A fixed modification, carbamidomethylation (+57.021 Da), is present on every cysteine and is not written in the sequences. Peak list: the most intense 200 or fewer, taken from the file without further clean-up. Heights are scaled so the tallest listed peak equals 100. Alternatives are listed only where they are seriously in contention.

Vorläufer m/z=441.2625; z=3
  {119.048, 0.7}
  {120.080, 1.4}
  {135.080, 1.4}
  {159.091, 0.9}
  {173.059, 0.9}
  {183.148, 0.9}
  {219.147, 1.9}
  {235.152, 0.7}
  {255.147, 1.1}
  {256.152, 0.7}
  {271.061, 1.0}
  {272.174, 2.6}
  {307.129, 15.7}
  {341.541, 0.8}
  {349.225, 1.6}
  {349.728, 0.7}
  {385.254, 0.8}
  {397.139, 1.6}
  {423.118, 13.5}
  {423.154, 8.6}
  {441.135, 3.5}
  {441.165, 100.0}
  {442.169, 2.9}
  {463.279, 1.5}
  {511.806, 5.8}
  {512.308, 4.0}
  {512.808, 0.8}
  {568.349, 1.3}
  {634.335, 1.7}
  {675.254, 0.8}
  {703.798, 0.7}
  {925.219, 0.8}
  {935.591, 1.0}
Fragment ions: y9++ at 511.806, y9++ isotope at 512.308, a2 at 272.174, y6++ at 349.225, y8++ at 463.279, y10++ at 568.349, imm. W at 159.091, y9+++ at 341.541, y9++ 2nd isotope at 512.808, y3 at 385.254, y6++ isotope at 349.728
Best match: WLPLDVGRPLR
Confidence: 99%
Modified residues: none
Chemical formula: C62H100N18O14
Cleavages seen: 5 of 10
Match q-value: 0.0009

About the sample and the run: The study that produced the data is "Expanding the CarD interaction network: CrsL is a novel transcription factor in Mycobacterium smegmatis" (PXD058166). The biological source of the sample is Mycolicibacterium smegmatis. Conditions of this sample: material: cells; genotype: CarD-FLAG; treatment: anhydrotetracycline induction; dose: 1 ng/mL anhydrotetracycline; time: stationary phase (24 h); medium: Middlebrook 7H9 with 0.2% glycerol and 0.05% Tween 80; extract: anti-FLAG immunoprecipitation eluate. The protease used was trypsin. Acquisition details: instrument Orbitrap Fusion Lumos, fragmentation HCD.